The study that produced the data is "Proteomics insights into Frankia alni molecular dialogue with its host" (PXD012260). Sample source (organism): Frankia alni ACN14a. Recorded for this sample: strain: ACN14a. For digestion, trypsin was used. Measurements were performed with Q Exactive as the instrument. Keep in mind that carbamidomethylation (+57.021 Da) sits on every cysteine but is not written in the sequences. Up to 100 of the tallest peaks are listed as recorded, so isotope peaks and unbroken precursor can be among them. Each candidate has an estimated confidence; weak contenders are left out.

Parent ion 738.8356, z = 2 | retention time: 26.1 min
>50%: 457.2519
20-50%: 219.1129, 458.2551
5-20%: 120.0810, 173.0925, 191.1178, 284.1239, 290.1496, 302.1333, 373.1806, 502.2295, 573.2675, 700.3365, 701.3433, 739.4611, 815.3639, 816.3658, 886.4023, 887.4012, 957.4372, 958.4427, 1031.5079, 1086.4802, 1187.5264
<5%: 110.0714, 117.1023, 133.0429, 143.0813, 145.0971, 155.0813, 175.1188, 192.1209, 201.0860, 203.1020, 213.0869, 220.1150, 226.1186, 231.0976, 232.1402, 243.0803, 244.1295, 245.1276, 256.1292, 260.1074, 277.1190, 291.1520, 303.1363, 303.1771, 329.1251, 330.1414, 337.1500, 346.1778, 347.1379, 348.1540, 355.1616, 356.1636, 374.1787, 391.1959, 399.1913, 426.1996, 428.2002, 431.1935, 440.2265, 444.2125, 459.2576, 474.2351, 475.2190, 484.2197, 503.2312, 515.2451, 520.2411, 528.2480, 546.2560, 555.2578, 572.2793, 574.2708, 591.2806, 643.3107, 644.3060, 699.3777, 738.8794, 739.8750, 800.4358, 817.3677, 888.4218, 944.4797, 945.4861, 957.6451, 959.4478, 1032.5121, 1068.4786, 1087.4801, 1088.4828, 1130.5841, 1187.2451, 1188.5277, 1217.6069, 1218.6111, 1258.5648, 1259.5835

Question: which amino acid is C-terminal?
Glycine, written G.

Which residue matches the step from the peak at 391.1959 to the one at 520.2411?
The gap amounts to 129.0452; the matching residue is glutamate (E) at residue mass 129.0426.

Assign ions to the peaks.
m/z 232.1402: y2
m/z 303.1771: y3
m/z 457.2519: y5
m/z 572.2793: y6
m/z 643.3107: y7
m/z 700.3365: y8
m/z 815.3639: y9
m/z 886.4023: y10
m/z 957.4372: y11
m/z 1086.4802: y12
m/z 1187.5264: y13
m/z 1258.5648: y14
m/z 219.1129: b2
m/z 290.1496: b3
m/z 391.1959: b4
m/z 520.2411: b5
m/z 591.2806: b6
m/z 440.2265: y5-NH3
m/z 1068.4786: y12-H2O
m/z 502.2295: b5-H2O
m/z 573.2675: b6-H2O
m/z 644.3060: b7-H2O
m/z 191.1178: a2
m/z 143.0813: int(AA)
m/z 145.0971: int(AT-CO)
m/z 155.0813: int(PG)
m/z 173.0925: int(AT)
m/z 201.0860: int(EA)
m/z 203.1020: int(TE-CO)
m/z 213.0869: int(DP)
m/z 226.1186: int(PGA)
m/z 231.0976: int(TE)
m/z 244.1295: int(AAT)
m/z 284.1239: int(ADP)
m/z 302.1333: int(ATE)
m/z 120.0810: F immonium
m/z 192.1209: a2 M+1
m/z 220.1150: b2 M+1
m/z 291.1520: b3 M+1
m/z 303.1363: int(ATE) M+1
m/z 458.2551: y5 M+1
m/z 459.2576: y5 M+2
m/z 503.2312: b5-H2O M+1
m/z 574.2708: b6-H2O M+1
m/z 701.3433: y8 M+1
m/z 816.3658: y9 M+1
m/z 817.3677: y9 M+2
m/z 887.4012: y10 M+1
m/z 958.4427: y11 M+1
m/z 959.4478: y11 M+2
m/z 1087.4801: y12 M+1
m/z 1088.4828: y12 M+2
m/z 1188.5277: y13 M+1

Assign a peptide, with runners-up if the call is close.
FAATEAADGADPGARG
Certainty: 0.90
Further peaks fit a co-eluting peptide: VCSVSGSTPAENIR [z=2] - y1 175.1188, b2 260.1074, b3 347.1379, y6 699.3777, y9 944.4797, y10 1031.5079, y11 1130.5841, y12 1217.6069